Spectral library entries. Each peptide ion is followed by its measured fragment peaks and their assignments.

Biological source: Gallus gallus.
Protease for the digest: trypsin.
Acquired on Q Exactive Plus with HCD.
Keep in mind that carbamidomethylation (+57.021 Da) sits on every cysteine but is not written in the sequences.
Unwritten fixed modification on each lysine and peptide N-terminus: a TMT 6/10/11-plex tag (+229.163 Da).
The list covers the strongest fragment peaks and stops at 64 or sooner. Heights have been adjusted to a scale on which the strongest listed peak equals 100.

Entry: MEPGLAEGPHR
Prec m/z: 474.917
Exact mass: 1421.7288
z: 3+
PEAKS
101.071:3
102.055:14 [imm E]
104.053:3 [imm M]
110.071:17 [imm H]
112.087:5 [imm R-NH3]
115.086:3
116.071:3
120.081:8
136.075:4
155.082:6 [internal PG]
156.592:3 [y2++]
158.092:5 [y1-NH3]
173.092:7 [internal AE-CO]
175.119:42 [y1]
185.128:3 [internal LA]
201.087:5 [internal AE]
205.119:7 [y3++]
230.170:22 [cleaved tag]
233.629:9 [y4++]
235.118:4 [internal PH]
248.180:13
252.145:4
274.129:3
289.146:8 [y5-H2O++]
292.140:3 [internal GPH]
295.151:5 [y2-NH3]
312.178:7 [y2]
315.658:3
333.216:4 [a1]
333.669:4 [y6++]
361.210:14 [b1]
375.177:5
376.274:6
390.200:4
392.203:3 [y3-NH3]
409.230:14 [y3]
425.260:4
442.742:2
449.223:5 [y4-NH3]
462.257:10 [a2]
466.251:58 [y4]
490.252:52 [b2]
509.788:3
510.289:3
540.288:3
560.252:2
577.283:7 [y5-H2O]
578.270:2 [y5-NH3]
587.304:6 [b3]
595.294:31 [y5]
611.323:2
616.331:13 [a4]
626.317:4 [b4-H2O]
631.844:3
632.852:3
643.326:4
644.326:100 [b4]
666.331:36 [y6]
682.304:3
729.415:17 [a5]
757.410:28 [b5]
779.409:5 [y7]
828.444:7 [b6]
836.437:5 [y8]
//
Confidence in the match: firm

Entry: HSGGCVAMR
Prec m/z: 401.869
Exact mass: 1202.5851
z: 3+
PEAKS
104.053:6 [imm M]
110.072:39 [imm H]
115.087:5
116.017:10
116.071:7
133.043:45 [imm C(cam)]
145.061:7 [internal SG]
158.093:16 [y1-NH3]
170.121:56
174.069:9
175.090:14 [internal AM-CO]
175.119:65 [y1]
175.155:7
176.160:7
184.119:30 [b1++]
203.085:9 [internal AM]
204.632:5
213.637:10
215.086:5
218.060:6 [internal GC]
218.629:24 [b2-H2O++]
227.634:23 [b2++]
229.130:5
230.170:42 [cleaved tag]
232.112:12
233.143:14
241.139:7
247.140:41 [b3-H2O++]
256.145:25 [b3++]
269.650:6
275.651:7 [b4-H2O++]
284.161:5
284.656:27 [b4++]
289.133:19 [y2-NH3]
293.169:22
306.159:23 [y2]
319.166:20
327.182:5
339.234:14 [a1]
341.668:9
342.161:8
350.673:40
360.171:12 [y3-NH3]
364.670:9 [b5++]
366.188:5
367.229:54 [b1]
370.697:7
377.196:100 [y3]
383.215:5
388.240:5
425.723:5
434.729:12
454.262:9 [b2]
476.266:62 [y4]
511.282:15 [b3]
516.298:11
540.307:7 [a4]
568.304:38 [b4]
636.298:18 [y5]
637.323:16
693.316:20 [y6]
700.339:17 [a5]
728.336:10 [b5]
750.337:11 [y7]
//
Confidence in the match: firm

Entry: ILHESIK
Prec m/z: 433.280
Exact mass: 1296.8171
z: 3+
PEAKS
102.055:10 [imm E]
110.071:100 [imm H]
112.087:2
115.086:1
120.081:5
158.092:4
171.076:2
173.128:3
175.119:12
175.156:2
188.158:2
199.071:3
219.111:2
229.166:2
230.170:30 [cleaved tag]
247.107:1
248.180:8
251.150:2 [internal LH]
260.145:2
267.108:2 [internal HE]
275.207:3
283.204:11
297.202:24 [b3++]
304.162:2
315.257:10 [a1]
342.269:2
343.253:29 [b1]
347.726:3
358.218:1
360.278:2
361.722:9 [b4++]
372.215:2
375.272:2
376.227:2
376.275:45 [y1]
382.238:2
390.257:2
396.234:7 [b5-H2O++]
405.238:8 [b5++]
414.293:2
421.750:2 [y5++]
427.275:5 [parent-H2O+++]
428.341:5 [a2]
446.798:2
447.305:2
455.336:4
456.272:2
456.337:64 [b2]
482.312:3
489.359:15 [y2]
505.317:2
515.778:3
530.277:3
558.379:2 [y3-H2O]
561.358:1
565.400:4 [a3]
575.388:2 [b3-H2O]
576.390:27 [y3]
593.395:13 [b3]
594.389:3
687.417:4 [y4-H2O]
705.431:12 [y4]
707.353:2
722.433:1 [b4]
//
Confidence in the match: firm

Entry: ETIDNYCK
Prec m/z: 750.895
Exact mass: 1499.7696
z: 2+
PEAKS
110.072:1
136.076:1 [imm Y]
175.156:2
176.159:4
188.160:3
230.148:2
230.170:33 [cleaved tag]
248.179:2
273.211:2
301.243:2
330.233:2
331.217:5 [a1]
358.228:5
359.212:7 [b1]
376.276:10 [y1]
380.176:1
432.266:2 [a2]
433.294:2
459.317:2
460.262:4 [b2]
487.268:7
536.305:5 [y2]
545.345:2 [a3]
546.347:3
573.346:2 [b3]
589.359:1
600.348:2
687.423:8
688.371:13 [b4]
699.369:4 [y3]
701.394:3
705.395:3
709.409:3
710.400:3
710.891:2
718.900:7
719.401:100
728.880:2
729.394:9
742.381:6 [parent-NH3++]
743.888:5
802.411:3 [b5]
806.449:2
813.408:10 [y4]
823.981:2
838.448:3
864.452:2
892.457:3
928.430:5 [y5]
951.509:4
979.484:3
1041.506:2 [y6]
1047.607:2
1070.478:2
1080.550:5
1126.522:2
1142.556:3 [y7]
1144.526:2
1279.674:6
1280.678:14
1326.609:2
1328.613:2
1342.649:4
1343.659:12
//
Confidence in the match: firm

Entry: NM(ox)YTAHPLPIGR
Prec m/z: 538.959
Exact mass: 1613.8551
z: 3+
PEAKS
102.055:6
110.071:100 [imm H]
112.087:4 [imm R-NH3]
120.081:4
136.076:13 [imm Y]
158.092:3 [y1-NH3]
167.056:4
167.081:3
175.119:19 [y1]
175.156:5
181.108:5
183.149:19 [internal PL-CO]
185.091:6
188.160:3
211.144:5 [internal PL]
215.137:3
230.170:44 [cleaved tag]
248.180:10
262.151:11
301.060:3
315.258:5
316.218:4 [a1]
343.253:7
369.177:3
376.275:20
378.182:4
395.241:4 [y7++]
425.248:5 [y4-NH3]
426.290:8
442.276:30 [y4]
450.226:3
473.327:4
480.300:3
481.772:5
490.775:9
503.270:5
510.294:4
517.261:8
535.248:4
536.306:4
544.818:7
545.322:12
555.357:6 [y5]
564.759:3
577.353:6
602.343:3
652.413:59 [y6]
658.368:8
660.381:4
673.344:4
691.357:12 [b4-CH4SO]
692.386:3
724.388:3
728.434:7
728.940:10
729.449:12
734.398:6
737.349:5 [b4-H2O]
755.354:9 [b4]
762.399:19 [b5-CH4SO]
789.478:3 [y7]
808.389:3 [b5-H2O]
826.397:12 [b5]
1172.087:3
//
Confidence in the match: firm

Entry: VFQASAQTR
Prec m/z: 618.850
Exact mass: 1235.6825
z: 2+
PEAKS
101.071:7 [imm Q]
102.055:4
110.071:20
112.087:8 [imm R-NH3]
115.086:7
120.081:4 [imm F]
133.043:6
136.076:9
158.092:11 [y1-NH3]
159.076:14
175.118:32 [y1]
175.156:6
176.159:9
180.100:4
188.159:5
195.076:6
213.088:5
230.170:100 [cleaved tag]
248.178:8
259.141:4 [y2-NH3]
272.160:11
277.083:5
301.243:21 [a1]
318.147:4
329.239:24 [b1]
343.253:7
358.225:7
376.274:31
417.795:12
463.308:8
475.309:13
475.801:4
476.306:9 [b2]
477.324:7
539.827:6
540.328:9
585.816:7
586.827:28
596.847:30
600.349:6
604.362:8 [b3]
609.839:11 [parent-H2O++]
633.329:10 [y6]
652.310:5
653.390:14
653.889:16
675.400:14 [b4]
708.907:8
717.909:13
723.350:7
759.438:8
759.930:8
761.395:5 [y7]
762.434:11 [b5]
825.404:5
833.464:9 [b6]
908.453:33 [y8]
961.526:7 [b7]
1007.514:10
1062.543:6
1078.566:20
1079.564:25
1081.574:35
1082.555:6
//
Confidence in the match: firm